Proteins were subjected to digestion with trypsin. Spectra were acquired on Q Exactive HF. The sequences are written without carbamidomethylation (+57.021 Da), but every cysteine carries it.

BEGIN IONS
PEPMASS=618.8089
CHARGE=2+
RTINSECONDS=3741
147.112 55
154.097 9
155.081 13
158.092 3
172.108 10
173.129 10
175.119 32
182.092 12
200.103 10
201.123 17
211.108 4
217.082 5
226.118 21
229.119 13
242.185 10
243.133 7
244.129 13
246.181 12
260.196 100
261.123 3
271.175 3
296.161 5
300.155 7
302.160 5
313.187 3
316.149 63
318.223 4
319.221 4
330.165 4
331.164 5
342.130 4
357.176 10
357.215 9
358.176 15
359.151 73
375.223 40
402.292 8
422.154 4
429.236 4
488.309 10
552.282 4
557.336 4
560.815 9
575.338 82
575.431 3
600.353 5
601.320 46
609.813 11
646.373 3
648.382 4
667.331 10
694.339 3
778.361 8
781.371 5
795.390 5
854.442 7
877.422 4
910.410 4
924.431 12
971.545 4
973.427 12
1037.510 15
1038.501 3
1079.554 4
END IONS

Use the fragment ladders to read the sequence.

For the precursor at m/z 618.8089 in charge state 2+, the neutral mass is 1235.603 Da.

The y ladder begins at 19.018 (water plus a proton) and is read from the C-terminus:
y1 147.112: +128.094 = K
y2 246.181: +99.069 = V
y3 375.223: +129.042 = E
y5 667.331: +292.108 = possibly E + Y
y6 795.390: +128.059 = Q
y7 924.431: +129.041 = E
y8 1037.510: +113.079 = L/I
Delta (MH+ - last y): 199.10 = possibly A + Q

b series, reading in from the N-terminus, initial value a proton (1.007):
b2 200.103: +199.096 = possibly A + Q
b3 313.187: +113.084 = L/I

Partial sequence: {199.096}LEQ{292.108}EVK. L is written for L/I.

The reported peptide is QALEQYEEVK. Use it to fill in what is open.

The gap of 199.096 is QA, calculated 199.096.
The gap of 292.108 is YE, calculated 292.106.
Calculated mass 1235.603 Da; observed 1235.603 Da.

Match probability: 99%
Fragment ions:
* 147.112 = y1
* 246.181 = y2
* 375.223 = y3
* 667.331 = y5
* 795.390 = y6
* 924.431 = y7
* 1037.510 = y8
* 200.103 = b2
* 313.187 = b3
* 357.215 = y3-H2O
* 778.361 = y6-NH3
* 182.092 = b2-H2O
* 296.161 = b3-NH3
* 552.282 = b5-H2O
* 973.427 = b8-H2O
* 172.108 = a2
* 422.154 = YEE internal